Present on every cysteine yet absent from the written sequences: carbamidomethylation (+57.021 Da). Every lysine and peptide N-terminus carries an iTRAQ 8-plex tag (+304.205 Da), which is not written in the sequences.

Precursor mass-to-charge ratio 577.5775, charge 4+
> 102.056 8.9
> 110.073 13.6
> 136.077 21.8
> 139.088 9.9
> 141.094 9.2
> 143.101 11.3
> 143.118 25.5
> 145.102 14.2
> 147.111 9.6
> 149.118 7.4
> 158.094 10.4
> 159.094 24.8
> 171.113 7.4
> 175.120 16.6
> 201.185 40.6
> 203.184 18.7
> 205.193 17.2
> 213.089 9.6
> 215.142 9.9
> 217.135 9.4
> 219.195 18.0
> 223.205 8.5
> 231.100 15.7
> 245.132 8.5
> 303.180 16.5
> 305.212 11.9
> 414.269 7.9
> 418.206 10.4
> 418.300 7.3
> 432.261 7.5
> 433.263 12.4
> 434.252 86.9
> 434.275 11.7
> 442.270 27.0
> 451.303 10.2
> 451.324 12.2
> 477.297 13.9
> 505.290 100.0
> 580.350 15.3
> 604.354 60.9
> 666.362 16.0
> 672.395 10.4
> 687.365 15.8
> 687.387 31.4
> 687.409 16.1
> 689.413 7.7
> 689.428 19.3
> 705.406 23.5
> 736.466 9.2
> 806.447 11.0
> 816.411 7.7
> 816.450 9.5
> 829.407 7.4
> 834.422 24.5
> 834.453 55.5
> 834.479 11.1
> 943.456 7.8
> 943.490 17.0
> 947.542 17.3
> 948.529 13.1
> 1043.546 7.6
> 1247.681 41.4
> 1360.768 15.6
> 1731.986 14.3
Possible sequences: {"EAVTEILGIEPDREK": "firm"}
Formula: C87[13C]14H171N25[15N]2O33
Precursor mass error: -5.8 ppm
Cleavages seen: 11 of 14
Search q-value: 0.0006
Source protein: Translin (TSN, A0ABI7WKY0)
Location: 179-193
Observed mass: 2306.281 Da
Residues whose order the peaks leave open: G8-E10, P11-D12
Matched peaks: 102.056 [imm(E)]; 143.118 [internal-AV-CO]; 171.113 [internal-AV]; 305.212 [cleaved tag]; 434.252 [b1]; 451.324 [y1]; 477.297 [a2]; 505.290 [b2]; 580.350 [y2]; 604.354 [b3]; 687.387 [b4-H2O]; 705.406 [b4]; 736.466 [y3]; 806.447 [a5]; 816.450 [b5-H2O]; 834.453 [b5]; 947.542 [b6]; 948.529 [y5]; 1247.681 [y8]; 1360.768 [y9]

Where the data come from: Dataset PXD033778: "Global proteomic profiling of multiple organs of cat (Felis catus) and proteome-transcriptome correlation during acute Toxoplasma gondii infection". Biological source: Felis catus. For digestion, trypsin was used. Measurements were performed with TripleTOF 5600 as the instrument.